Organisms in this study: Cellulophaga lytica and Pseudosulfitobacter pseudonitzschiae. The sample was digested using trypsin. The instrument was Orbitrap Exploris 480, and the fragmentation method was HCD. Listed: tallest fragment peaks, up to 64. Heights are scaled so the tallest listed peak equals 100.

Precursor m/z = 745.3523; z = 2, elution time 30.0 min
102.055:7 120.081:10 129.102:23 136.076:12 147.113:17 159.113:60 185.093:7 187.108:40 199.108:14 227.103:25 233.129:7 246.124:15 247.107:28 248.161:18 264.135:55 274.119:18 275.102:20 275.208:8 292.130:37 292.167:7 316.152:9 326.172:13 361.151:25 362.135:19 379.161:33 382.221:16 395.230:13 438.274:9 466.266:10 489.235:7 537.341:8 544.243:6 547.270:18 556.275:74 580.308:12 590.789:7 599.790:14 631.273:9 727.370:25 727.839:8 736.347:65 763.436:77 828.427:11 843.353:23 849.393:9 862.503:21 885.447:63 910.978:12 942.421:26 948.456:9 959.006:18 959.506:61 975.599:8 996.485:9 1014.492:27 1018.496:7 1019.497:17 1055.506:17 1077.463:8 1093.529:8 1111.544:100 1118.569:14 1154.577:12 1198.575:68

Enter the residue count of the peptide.
Number of residues: 13.

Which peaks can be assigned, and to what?
147.11 [y1], 248.16 [y2], 395.23 [y3], 466.27 [y4], 580.31 [y5], 828.43 [y7], 885.45 [y8], 1014.49 [y9], 1111.54 [y10], 556.28 [y10²⁺], 1198.58 [y11], 599.79 [y11²⁺], 292.13 [b2], 379.16 [b3], 129.10 [y1-H2O], 996.49 [y9-H2O], 1093.53 [y10-H2O], 547.27 [y10-H2O²⁺], 590.79 [y11-H2O²⁺], 274.12 [b2-H2O], 275.10 [b2-NH3], 361.15 [b3-H2O], 362.14 [b3-NH3], 1077.46 [b10-H2O], 264.14 [a2], 736.35 [prec-H2O²⁺], 185.09 [int SP], 199.11 [int PE-CO], 227.10 [int PE], 102.06 [Imm-E], 120.08 [Imm-F], 136.08 [Imm-Y]

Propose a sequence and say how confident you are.
QYSPEGTFNAFTK, probability 99%
Looks chimeric with: SVEPPYGESPDVIVPEVYKK (3+), giving 187.11 [b2], 275.21 [y2], 316.15 [b3], 438.27 [y3], 537.34 [y4], 763.44 [y6], 862.50 [y7]